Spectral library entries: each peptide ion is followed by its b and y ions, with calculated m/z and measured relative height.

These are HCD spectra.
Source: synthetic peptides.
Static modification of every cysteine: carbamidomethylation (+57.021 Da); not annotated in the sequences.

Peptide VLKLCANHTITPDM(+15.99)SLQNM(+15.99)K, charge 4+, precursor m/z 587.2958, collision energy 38
147.113	86	y1
213.160	50	b2
294.148	38	y2
341.255	11	b3
408.191	67	y3
454.339	43	b4
468.758	20	b8++
519.282	42	b9++
536.250	100	y4
575.824	25	b10++
626.348	53	b11++
649.334	42	y5
732.387	49	b13++
736.366	63	y6
936.508	18	b8
1037.556	14	b9
1150.640	21	b10
1251.688	17	b11

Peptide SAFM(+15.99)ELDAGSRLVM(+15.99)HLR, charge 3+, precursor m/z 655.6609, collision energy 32
159.076	18	b2
175.119	14	y1
288.203	2	y2
306.145	19	b3
425.262	2	y3
453.180	6	b4
514.295	1	y8++
542.806	11	y9++
572.297	2	y4
578.324	50	y10++
582.223	3	b5
635.838	38	y11++
671.366	2	y5
692.380	44	y12++
756.901	100	y13++
830.419	46	y14++
903.953	18	y15++
939.472	1	y16++

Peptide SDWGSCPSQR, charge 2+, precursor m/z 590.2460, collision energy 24
175.119	5	y1
203.066	8	b2
303.178	3	y2
389.146	15	b3
390.210	3	y3
446.167	15	b4
487.262	56	y4
489.217	100	y8++
533.199	10	b5
546.730	1	y9++
647.293	33	y5
693.230	10	b6
734.325	31	y6
791.346	82	y7
977.426	10	y8
1005.373	1	b9

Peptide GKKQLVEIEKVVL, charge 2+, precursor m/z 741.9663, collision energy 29
132.102	2	y1
186.124	16	b2
231.170	11	y2
314.219	9	b3
330.239	2	y3
442.277	10	b4
458.334	6	y4
513.303	5	b9++
555.361	13	b5
577.351	35	b10++
587.376	5	y5
626.885	100	b11++
649.408	10	y11++
654.430	22	b6
676.419	86	b12++
700.460	2	y6
783.472	11	b7
829.503	8	y7
896.556	12	b8
928.571	4	y8
1025.599	24	b9
1041.655	5	y9
1153.694	11	b10
1169.714	4	y10
1252.762	8	b11

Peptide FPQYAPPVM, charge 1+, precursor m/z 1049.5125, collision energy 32
245.128	3	b2
249.127	3	y2
346.180	17	y3
373.187	6	b3
443.232	100	y4
514.269	2	y5
536.250	5	b4
607.287	8	b5

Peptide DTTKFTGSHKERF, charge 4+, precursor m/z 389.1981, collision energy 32
166.086	21	y1
217.082	13	b2
226.119	3	y3++
290.166	6	y4++
322.187	12	y2
358.696	41	y5++
376.185	4	b7++
402.212	21	y6++
412.888	6	y10+++
430.722	66	y7++
446.570	10	y11+++
451.230	40	y3
481.246	99	y8++
554.780	100	y9++
579.325	53	y4
618.828	16	y10++
716.384	11	y5
803.416	4	y6
860.437	19	y7
961.485	9	y8

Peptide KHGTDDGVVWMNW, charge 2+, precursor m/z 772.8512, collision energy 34
205.097	35	y1
266.161	17	b2
319.140	62	y2
323.183	5	b3
405.691	8	b8++
424.230	2	b4
450.181	7	y3
455.225	9	b9++
539.257	9	b5
548.265	18	b10++
613.785	5	b11++
636.260	8	y4
654.284	19	b6
711.306	9	b7
810.374	64	b8
891.418	17	y7
909.442	100	b9
1095.522	36	b10
1226.562	15	b11
1340.605	4	b12

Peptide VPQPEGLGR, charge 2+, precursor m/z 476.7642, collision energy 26
175.119	1	y1
197.128	10	b2
232.140	6	y2
266.148	1	y5++
314.674	3	y6++
325.187	11	b3
345.224	1	y3
378.704	3	y7++
402.246	6	y4
422.240	1	b4
427.230	96	y8++
531.289	3	y5
551.282	1	b5
628.341	100	y6
721.388	1	b7
756.400	22	y7
778.409	1	b8
853.453	6	y8

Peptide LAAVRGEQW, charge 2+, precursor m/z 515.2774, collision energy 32
185.128	35	b2
205.097	65	y1
256.166	9	b3
256.171	9	b5++
511.335	8	b5
675.321	14	y5
697.399	28	b7
774.389	20	y6
825.458	57	b8
845.426	100	y7
916.464	60	y8

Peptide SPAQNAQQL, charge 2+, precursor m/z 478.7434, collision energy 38
132.102	93	y1
185.092	54	b2
256.129	34	b3
260.160	18	y2
384.188	55	b4
498.231	100	b5
569.268	63	b6
697.326	12	b7
772.395	11	y7

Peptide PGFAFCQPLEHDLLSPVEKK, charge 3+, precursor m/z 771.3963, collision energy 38
147.113	22	y1
155.081	100	b2
275.208	36	y2
302.150	72	b3
373.187	40	b4
404.250	15	y3
520.255	12	b5
583.332	5	y10++
600.372	41	y5
642.795	2	b11++
647.854	2	y11++
680.286	7	b6
687.404	26	y6
700.309	24	b12++
752.922	12	y13++
756.851	3	b13++
800.488	11	y7
813.393	5	b14++
896.967	3	y15++
913.572	12	y8
970.501	3	y16++
1028.599	15	y9
1165.658	13	y10
1294.700	6	y11
1504.837	13	y13

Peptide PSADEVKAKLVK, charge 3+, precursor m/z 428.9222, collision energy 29
147.113	30	y1
185.092	12	b2
246.181	10	y2
256.129	3	b3
279.702	2	y5++
343.750	9	y6++
359.265	5	y3
371.156	16	b4
393.284	29	y7++
399.703	1	b8++
457.805	7	y8++
463.751	4	b9++
487.360	5	y4
500.199	20	b5
515.319	10	y9++
520.293	8	b10++
550.837	28	y10++
558.397	21	y5
569.827	12	b11++
594.353	100	y11++
686.492	11	y6
727.362	1	b7
785.561	3	y7
798.399	1	b8
914.603	1	y8
926.494	1	b9
1029.630	2	y9
1039.578	1	b10